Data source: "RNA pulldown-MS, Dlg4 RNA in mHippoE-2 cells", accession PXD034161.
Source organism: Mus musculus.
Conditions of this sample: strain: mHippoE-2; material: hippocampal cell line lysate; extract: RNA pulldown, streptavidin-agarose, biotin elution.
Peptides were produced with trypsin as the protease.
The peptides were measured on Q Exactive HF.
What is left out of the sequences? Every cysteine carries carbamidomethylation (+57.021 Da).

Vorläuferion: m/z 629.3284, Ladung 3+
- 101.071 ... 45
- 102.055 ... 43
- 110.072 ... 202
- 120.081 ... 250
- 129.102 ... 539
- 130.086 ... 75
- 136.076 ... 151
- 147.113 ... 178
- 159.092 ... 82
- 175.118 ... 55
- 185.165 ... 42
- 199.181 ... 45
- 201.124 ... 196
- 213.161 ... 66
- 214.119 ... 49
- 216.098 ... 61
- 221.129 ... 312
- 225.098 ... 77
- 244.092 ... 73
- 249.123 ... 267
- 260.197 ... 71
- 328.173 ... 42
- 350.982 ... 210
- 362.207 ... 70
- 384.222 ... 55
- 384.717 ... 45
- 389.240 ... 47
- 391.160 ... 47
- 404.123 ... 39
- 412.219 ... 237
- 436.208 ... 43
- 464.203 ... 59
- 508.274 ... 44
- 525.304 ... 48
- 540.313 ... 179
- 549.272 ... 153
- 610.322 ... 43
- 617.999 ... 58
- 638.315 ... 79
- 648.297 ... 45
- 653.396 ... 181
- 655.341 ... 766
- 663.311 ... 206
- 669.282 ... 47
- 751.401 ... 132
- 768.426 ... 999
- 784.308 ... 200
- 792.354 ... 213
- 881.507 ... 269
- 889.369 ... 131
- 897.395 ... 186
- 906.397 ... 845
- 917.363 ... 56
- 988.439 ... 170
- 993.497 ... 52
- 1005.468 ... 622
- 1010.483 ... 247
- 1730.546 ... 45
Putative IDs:
  DLKPSNLLVNENCELK (prob. 0.99)
Mass error: +1.0 ppm
Bonds covered: 10 of 15
Source protein: Mitogen-activated protein kinase 7 (Mapk7, Q9WVS8)
Taxon: Mus musculus
Order not fixed by the main ion series: D1-N6
Assignments:
- Imm-E, 102.055
- y1-H2O, 129.102
- y1-NH3, 130.086
- y1, 147.113
- int LV-CO, 185.165
- a2, 201.124
- int LV, 213.161
- int VN, 214.119
- int NE-CO, 216.098
- int NE, 244.092
- y2, 260.197
- b6²⁺, 328.173
- b7²⁺, 384.717
- y3, 389.240
- int ENC, 404.123
- int PSNL, 412.219
- int PSNLL, 525.304
- y4, 549.272
- b6-NH3, 638.315
- b6, 655.341
- y5, 663.311
- b7-NH3, 751.401
- b7, 768.426
- y6, 792.354
- b8, 881.507
- y7-NH3, 889.369
- y7, 906.397
- y8-NH3, 988.439
- y8, 1005.468